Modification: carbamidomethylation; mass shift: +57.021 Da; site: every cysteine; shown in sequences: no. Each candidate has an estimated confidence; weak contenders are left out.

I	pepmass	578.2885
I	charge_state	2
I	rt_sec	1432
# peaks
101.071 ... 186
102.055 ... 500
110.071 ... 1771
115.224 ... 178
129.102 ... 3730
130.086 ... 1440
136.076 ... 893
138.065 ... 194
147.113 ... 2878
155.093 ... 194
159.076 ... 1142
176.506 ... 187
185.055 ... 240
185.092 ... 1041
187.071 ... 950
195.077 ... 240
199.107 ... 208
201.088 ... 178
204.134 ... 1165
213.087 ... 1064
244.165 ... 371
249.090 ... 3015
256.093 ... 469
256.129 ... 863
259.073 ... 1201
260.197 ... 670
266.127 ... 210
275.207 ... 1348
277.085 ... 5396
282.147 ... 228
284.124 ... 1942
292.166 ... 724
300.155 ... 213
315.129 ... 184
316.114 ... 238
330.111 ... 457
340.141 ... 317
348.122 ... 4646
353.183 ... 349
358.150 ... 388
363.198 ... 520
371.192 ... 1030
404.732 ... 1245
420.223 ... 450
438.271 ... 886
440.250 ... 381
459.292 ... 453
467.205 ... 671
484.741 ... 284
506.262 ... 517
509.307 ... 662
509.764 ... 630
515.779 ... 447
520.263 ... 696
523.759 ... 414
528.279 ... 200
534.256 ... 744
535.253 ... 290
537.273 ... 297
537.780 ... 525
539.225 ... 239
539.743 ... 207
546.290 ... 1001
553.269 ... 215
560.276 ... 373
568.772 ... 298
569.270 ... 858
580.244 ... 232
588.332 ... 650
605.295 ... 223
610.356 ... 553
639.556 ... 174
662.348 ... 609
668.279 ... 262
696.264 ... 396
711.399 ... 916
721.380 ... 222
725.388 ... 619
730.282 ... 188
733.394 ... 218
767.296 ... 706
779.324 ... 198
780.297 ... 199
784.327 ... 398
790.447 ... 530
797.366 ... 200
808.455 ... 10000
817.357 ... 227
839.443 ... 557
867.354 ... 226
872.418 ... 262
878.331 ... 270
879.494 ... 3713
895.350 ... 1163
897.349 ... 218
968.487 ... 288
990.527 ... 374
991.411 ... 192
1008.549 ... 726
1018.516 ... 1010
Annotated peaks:
147.113 → y1 +K
275.207 → y2 +K
438.271 → y3 +Y
509.307 → y4 +A
610.356 → y5 +T
711.399 → y6 +T
808.455 → y7 +P
404.732 → y7²⁺
879.494 → y8 +A
440.250 → y8²⁺
277.085 → b2 +M(ox)E
348.122 → b3 +A
129.102 → y1-H2O
130.086 → y1-NH3
790.447 → y7-H2O
990.527 → y9-H2O
213.087 → b2-CH4SO
259.073 → b2-H2O
284.124 → b3-CH4SO
330.111 → b3-H2O
249.090 → a2
546.290 → parent-CH4SO²⁺
199.107 → int PT
201.088 → int EA
292.166 → int YK
300.155 → int PTT
371.192 → int APTT
534.256 → int PTTAY
662.348 → int PTTAYK
102.055 → immonium E
136.076 → immonium Y
Match: M(ox)EAPTTAYKK
Assignment confidence: near certain
PTMs: oxidation on M1; Formula: C50H82N12O17S; Monoisotopic mass: 1154.5642 Da; Mass error: -1.5 ppm; Intensity explained: 63%; From protein: Hematopoietic lineage cell-specific protein (HCLS1, P14317); Location: 215-224; Observed mass: 1154.562 Da; Order not shown by the fragments: M1-E2

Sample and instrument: The origin of the sample is Homo sapiens. These are HCD spectra.